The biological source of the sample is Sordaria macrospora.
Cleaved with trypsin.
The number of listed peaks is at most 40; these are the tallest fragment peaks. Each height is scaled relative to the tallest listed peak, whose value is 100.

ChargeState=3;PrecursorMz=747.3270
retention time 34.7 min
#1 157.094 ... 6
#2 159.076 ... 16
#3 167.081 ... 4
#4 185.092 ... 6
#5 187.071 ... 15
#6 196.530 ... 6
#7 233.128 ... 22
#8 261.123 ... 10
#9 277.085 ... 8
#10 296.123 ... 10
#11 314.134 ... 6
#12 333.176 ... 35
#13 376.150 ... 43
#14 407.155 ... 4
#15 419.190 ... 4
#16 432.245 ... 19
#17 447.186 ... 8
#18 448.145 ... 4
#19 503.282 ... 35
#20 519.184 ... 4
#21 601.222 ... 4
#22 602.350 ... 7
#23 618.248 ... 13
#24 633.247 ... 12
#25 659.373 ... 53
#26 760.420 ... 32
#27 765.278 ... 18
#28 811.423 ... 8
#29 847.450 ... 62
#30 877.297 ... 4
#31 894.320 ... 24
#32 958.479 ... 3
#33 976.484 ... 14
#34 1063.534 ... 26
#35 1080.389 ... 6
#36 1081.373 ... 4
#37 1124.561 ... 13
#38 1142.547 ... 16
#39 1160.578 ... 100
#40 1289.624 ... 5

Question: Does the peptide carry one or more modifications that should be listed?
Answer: Yes. What should be reported: oxidation on M9.

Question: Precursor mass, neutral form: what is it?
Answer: 2238.959 Da. Working: subtract the proton mass 1.00728 from the m/z, then multiply by 3.

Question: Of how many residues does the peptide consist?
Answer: Its length is 22 residues.

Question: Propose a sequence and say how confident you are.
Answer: GEPYDAGNM[Oxidation]EPSESTGVAVGEK (0.99)

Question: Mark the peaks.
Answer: y3 333.176, y4 432.245, y5 503.282, y6 602.350, y7 659.373, y8 760.420, y9 847.450, y10 976.484, y11 1063.534, y12 1160.578, y13 1289.624, b2 187.071, b4 447.186, b6 633.247, b10 1080.389, y10-H2O 958.479, a2 159.076, a4 419.190, internal PS-H2O 167.081, internal PS 185.092, internal PY-CO 233.128, internal PY 261.123, internal M[Oxidation]E 277.085, internal EPS-H2O 296.123, internal EPS 314.134, internal PYD 376.150, internal YDAG 407.155, internal PYDAGN 618.248